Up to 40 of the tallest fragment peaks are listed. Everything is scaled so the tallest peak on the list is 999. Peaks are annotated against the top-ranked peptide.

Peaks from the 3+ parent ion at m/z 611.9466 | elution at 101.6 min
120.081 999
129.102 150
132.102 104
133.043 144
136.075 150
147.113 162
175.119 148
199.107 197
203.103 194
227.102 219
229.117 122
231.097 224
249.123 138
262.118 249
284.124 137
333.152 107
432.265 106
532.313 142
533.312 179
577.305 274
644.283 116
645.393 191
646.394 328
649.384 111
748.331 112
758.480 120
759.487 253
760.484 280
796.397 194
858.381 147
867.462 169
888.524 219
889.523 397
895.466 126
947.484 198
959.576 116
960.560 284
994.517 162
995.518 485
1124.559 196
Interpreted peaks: y(1) +R = 175.119, y(6) = 748.331, b(5) = 644.283, b(7) +VD = 858.381, imm F = 120.081
Interpretation: IHMFDVDLDNGESWR
Probability: 0.90
Could also be: n/a
Formula: C80H116N22O26S; Monoisotopic mass: 1832.8152 Da; Error: +1.5 ppm; Intensity explained: 18%; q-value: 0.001

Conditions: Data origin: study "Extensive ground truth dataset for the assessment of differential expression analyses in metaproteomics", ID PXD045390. The enzyme used for digestion was trypsin. These are HCD spectra acquired on Orbitrap Exploris 480.